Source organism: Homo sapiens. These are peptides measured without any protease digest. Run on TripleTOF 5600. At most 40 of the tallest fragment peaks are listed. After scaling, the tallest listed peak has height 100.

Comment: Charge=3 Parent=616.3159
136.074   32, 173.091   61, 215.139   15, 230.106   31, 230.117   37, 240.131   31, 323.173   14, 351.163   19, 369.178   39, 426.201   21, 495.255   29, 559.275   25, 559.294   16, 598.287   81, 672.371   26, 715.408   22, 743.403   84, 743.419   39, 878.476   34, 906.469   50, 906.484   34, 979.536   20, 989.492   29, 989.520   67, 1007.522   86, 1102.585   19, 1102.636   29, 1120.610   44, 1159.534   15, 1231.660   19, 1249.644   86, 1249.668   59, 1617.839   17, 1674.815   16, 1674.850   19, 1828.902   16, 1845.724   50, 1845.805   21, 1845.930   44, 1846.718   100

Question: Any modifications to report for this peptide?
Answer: No, none to report.

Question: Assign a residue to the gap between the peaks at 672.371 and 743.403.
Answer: The residue mass of alanine (A) is 71.037, which matches the gap of 71.032.

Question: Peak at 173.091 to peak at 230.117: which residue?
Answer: The interval measures 57.026 and matches glycine (G), residue mass 57.021.

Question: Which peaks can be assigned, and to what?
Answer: 173.091 y2 +PG | 230.117 y3 +G | 598.287 y7 | 559.275 b5 | 672.371 b6 +L | 743.403 b7 +A | 906.469 b8 +Y | 1007.522 b9 +T | 1120.610 b10 +L | 1249.644 b11 +E | 1617.839 b15 | 1674.850 b16 +G | 989.492 b9-H2O | 495.255 b9-H2O²⁺ | 1102.585 b10-H2O | 1231.660 b11-H2O | 715.408 a7 | 878.476 a8 | 979.536 a9 | 215.139 TL internal | 240.131 PAA internal | 369.178 EPAA internal | 426.201 PAAEG internal | 136.074 immonium Y

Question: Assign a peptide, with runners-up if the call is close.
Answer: TTRAELAYTLEPAAEGPG
Confidence: very high, 99%

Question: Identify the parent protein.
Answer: Transmembrane protein 132A (TMEM132A, Q24JP5), residues 200 to 217.

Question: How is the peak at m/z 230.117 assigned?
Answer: The signal at m/z 230.117 corresponds to y3, namely the last 3 residues (GPG), charge 1+.